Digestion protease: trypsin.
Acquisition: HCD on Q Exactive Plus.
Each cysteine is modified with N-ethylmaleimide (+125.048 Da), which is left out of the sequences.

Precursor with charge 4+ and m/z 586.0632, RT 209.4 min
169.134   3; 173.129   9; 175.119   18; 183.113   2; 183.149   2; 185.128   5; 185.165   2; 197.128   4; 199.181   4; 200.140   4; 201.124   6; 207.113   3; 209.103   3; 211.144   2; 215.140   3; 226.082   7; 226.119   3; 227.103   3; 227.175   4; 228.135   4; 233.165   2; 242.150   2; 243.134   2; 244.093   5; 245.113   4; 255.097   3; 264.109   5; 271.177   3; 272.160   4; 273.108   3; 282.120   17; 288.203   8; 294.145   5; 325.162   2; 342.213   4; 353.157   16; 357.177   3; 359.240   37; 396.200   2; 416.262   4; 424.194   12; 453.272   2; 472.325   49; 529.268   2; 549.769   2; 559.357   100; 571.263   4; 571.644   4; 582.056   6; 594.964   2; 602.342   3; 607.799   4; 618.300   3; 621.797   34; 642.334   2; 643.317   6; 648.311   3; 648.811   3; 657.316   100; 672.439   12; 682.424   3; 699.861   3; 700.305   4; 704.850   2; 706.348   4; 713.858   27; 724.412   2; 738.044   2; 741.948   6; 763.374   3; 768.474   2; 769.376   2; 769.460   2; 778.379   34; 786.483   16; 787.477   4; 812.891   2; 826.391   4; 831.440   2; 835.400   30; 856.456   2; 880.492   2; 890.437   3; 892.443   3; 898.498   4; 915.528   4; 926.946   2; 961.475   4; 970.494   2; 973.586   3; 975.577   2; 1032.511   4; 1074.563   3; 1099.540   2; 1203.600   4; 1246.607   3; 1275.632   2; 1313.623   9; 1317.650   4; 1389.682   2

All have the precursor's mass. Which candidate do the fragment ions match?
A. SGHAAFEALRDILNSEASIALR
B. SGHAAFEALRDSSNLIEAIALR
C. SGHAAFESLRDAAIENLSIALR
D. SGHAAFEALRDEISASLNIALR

C = SGHAAFESLRDAAIENLSIALR. b and y ions with a match: 11 for A, 10 for B, 20 for C and 11 for D.

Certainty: 0.99
Peak identities: 657.316 b13++, 559.357 y5+, 472.325 y4+, 359.240 y3+, 621.797 b12++, 778.379 b15++, 835.400 b16++, 713.858 b14++, 175.119 y1+, 282.120 b3+, 786.483 y7+, 353.157 b4+, 424.194 b5+, 672.439 y6+, 1313.623 b13+, 173.129 internal SL-CO, 288.203 y2+, 226.082 internal EN-H2O, 201.124 internal SL, 264.109 b3-H2O+, 244.093 internal EN, 185.128 internal AI, 700.305 b7+, 571.263 b6+, 898.498 y8-NH3+, 826.391 b16-H2O++, 342.213 y3-NH3+, 200.140 internal NL-CO, 272.160 internal SIA, 915.528 y8+, 228.135 internal NL, 357.177 internal IEN, 271.177 y2-NH3+, 215.140 internal IE-CO, 648.811 b13-H2O++ isotope, 648.311 b13-H2O++, 209.103 internal HA, 594.964 b17+++, 183.113 internal SL-H2O, 325.162 a4+, 769.460 y7-NH3+, 769.376 b15-H2O++, 396.200 a5+, 926.946 b18-NH3++, 704.850 b14-H2O++, 768.474 y7-H2O+, 243.134 internal IE